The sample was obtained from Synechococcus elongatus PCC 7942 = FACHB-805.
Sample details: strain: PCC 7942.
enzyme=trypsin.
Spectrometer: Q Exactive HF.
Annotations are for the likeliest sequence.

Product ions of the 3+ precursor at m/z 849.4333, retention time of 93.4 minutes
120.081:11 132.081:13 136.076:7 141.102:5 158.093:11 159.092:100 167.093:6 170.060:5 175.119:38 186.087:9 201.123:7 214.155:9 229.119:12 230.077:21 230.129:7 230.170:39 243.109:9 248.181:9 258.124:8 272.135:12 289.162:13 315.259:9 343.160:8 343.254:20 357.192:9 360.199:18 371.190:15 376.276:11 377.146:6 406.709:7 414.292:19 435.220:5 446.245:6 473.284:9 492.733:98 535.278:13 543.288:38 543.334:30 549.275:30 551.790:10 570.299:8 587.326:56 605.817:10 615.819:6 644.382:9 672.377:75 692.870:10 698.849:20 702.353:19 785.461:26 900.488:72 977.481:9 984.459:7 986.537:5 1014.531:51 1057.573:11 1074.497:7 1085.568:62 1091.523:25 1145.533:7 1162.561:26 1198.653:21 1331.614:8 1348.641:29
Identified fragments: 175.119 (y1 +R); 289.162 (y2 +N); 360.199 (y3 +A); 473.284 (y4 +L); 587.326 (y5 +N); 702.353 (y6 +D); 977.481 (y8 +QF); 1091.523 (y9 +N); 1162.561 (y10 +A); 1348.641 (y11 +W); 343.254 (b1 +[+229.1629]-L); 414.292 (b2 +A); 543.334 (b3 +E); 672.377 (b4 +E); 785.461 (b5 +L); 900.488 (b6 +D); 1014.531 (b7 +N); 1085.568 (b8 +A); 1198.653 (b9 +I); 158.093 (y1-NH3); 272.135 (y2-NH3); 570.299 (y5-NH3); 1074.497 (y9-NH3); 1145.533 (y10-NH3); 1331.614 (y11-NH3); 315.259 (a1); 644.382 (a4); 986.537 (a7); 1057.573 (a8); 186.087 (int(NA)); 201.123 (int(LD-CO)); 229.119 (int(LD)); 230.077 (int(DN)); 230.129 (int(WA-CO)); 243.109 (int(NQ)); 258.124 (int(WA)); 343.160 (int(LDN)); 377.146 (int(FDN)); 120.081 (F immonium); 159.092 (W immonium); 230.170 (cleaved tag)
Interpretation: [+229.1629]-LAEELDNAIWANQFDNLANR 99%
PTMs: a TMT 6/10/11-plex tag on the N-terminus
Elemental formula: C109[13C]4H173N30[15N]O36
Precursor error: +0.7 ppm
Share of listed intensity explained: 73%
Cleavages seen: 18 of 19
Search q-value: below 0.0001
Species: Synechococcus elongatus
Measured neutral mass: 2545.278 Da